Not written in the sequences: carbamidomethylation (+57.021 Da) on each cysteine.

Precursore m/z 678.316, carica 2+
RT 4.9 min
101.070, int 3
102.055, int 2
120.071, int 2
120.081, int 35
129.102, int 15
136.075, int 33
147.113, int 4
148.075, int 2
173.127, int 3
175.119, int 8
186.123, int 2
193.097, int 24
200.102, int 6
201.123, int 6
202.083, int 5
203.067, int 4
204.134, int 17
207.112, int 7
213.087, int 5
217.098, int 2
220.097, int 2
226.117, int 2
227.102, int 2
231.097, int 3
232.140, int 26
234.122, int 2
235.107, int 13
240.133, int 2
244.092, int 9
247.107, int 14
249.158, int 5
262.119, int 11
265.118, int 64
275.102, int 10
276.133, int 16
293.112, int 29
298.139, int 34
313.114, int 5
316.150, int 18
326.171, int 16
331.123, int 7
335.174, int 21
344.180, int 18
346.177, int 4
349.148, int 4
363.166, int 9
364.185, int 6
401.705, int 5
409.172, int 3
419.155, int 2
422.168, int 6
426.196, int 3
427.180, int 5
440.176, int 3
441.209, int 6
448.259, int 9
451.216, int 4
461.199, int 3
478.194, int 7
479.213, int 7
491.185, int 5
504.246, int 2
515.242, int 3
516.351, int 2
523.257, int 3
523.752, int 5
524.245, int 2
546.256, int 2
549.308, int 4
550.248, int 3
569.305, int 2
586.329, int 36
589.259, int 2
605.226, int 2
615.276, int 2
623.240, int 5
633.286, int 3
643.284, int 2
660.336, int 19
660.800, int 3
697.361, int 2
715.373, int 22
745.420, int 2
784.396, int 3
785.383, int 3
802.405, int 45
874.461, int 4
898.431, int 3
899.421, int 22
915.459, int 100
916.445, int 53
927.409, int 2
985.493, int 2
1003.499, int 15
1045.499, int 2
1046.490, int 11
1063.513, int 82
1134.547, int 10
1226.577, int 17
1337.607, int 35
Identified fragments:
175.12	y1 +R
232.14	y2 +G
586.33	y5 +KPE
715.37	y6 +E
802.41	y7 +S
401.71	y7²⁺
916.45	y8 +N
1063.51	y9 +F
1226.58	y10 +Y
293.11	b2 +EY
440.18	b3 +F
441.21	y4-NH3
569.31	y5-NH3
697.36	y6-H2O
784.40	y7-H2O
785.38	y7-NH3
898.43	y8-H2O
899.42	y8-NH3
1045.50	y9-H2O
1046.49	y9-NH3
523.26	y9-H2O²⁺
523.75	y9-NH3²⁺
275.10	b2-H2O
422.17	b3-H2O
623.24	b5-H2O
102.06	a1
265.12	a2
202.08	internal NS
227.10	internal PE
234.12	internal FN-CO
262.12	internal FN
313.11	internal NSE-H2O
331.12	internal NSE
349.15	internal FNS
478.19	internal FNSE
120.08	immonium F
136.08	immonium Y
Candidate peptides:
- EYFNSEKPEGR	99%
Monoisotopic mass: 1354.6153 Da
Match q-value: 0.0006
Neutral mass: 1354.617 Da
Order taken from the database: K7-E9

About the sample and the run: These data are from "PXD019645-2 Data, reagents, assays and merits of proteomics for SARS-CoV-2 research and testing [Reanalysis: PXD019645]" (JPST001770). Digestion was done with trypsin. Recorded on Orbitrap Fusion Lumos.